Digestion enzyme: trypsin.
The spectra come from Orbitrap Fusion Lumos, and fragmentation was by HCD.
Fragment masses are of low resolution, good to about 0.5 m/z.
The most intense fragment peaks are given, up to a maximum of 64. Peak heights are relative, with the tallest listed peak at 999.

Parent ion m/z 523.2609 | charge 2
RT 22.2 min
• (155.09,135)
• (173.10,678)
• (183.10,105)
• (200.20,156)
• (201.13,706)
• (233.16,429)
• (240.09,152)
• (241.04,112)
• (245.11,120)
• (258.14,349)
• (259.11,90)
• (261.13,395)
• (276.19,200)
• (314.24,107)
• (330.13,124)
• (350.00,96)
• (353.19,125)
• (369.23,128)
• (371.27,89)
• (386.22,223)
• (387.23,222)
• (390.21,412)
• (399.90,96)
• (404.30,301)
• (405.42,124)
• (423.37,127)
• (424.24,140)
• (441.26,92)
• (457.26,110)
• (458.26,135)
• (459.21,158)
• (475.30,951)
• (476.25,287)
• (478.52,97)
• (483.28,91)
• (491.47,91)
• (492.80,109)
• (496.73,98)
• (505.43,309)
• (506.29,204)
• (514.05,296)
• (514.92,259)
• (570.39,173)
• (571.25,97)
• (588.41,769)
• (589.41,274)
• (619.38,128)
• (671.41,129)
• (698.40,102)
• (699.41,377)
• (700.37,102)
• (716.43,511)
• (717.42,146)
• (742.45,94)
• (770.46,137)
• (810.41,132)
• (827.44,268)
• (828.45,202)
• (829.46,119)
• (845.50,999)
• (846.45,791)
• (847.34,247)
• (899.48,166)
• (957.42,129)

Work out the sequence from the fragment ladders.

A precursor at m/z 523.2609 with charge 2+ means a neutral mass of 1044.507 Da.

For the y series, read from the C-terminus and start from water plus a proton (19.018):
y2 276.19: +257.17 = maybe A + W, or E + K/Q, or R + T; order not shown
y3 404.30: +128.11 = K/Q
y4 475.30: +71.00 = A
y5 588.41: +113.11 = L/I
y6 716.43: +128.02 = K/Q
y7 845.50: +129.07 = E
Remainder from the last y ion to MH+: 200.01 = maybe A + E, or C + P, or L/I + S, or T + V; order not shown

b series from the N-terminal end, starting value H+ (1.007):
b2 201.13: +200.12 = maybe A + E, or C + P, or L/I + S, or T + V; order not shown
b3 330.13: +129.00 = E
b4 458.26: +128.13 = K/Q
b ion 770.46: +312.20 = perhaps R + R
b ion 899.48: +129.02 = E
Step from the final b ion to the whole peptide (MH+ - H2O): 128.02 = K/Q

Result: [200.12 Da]E(K/Q)LA(K/Q)E(K/Q), incomplete where a mass is shown. Read L as L or I.

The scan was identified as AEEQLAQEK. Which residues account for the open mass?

AE weighs 200.080, for the gap of 200.12.
Calculated mass 1044.509 Da; observed 1044.507 Da.

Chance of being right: 0.99
Interpreted peaks: 173.10 -> a2+, 183.10 -> b2-H2O+, 201.13 -> b2+, 276.19 -> y2+, 330.13 -> b3+, 386.22 -> y3-H2O+, 404.30 -> y3+, 423.37 -> y7++, 457.26 -> y4-H2O+, 458.26 -> b4+, 475.30 -> y4+, 476.25 -> y4+ iso1, 570.39 -> y5-H2O+, 588.41 -> y5+, 589.41 -> y5+ iso1, 698.40 -> y6-H2O+, 716.43 -> y6+, 717.42 -> y6+ iso1, 742.45 -> a7+, 770.46 -> b7+, 827.44 -> y7-H2O+, 845.50 -> y7+, 899.48 -> b8+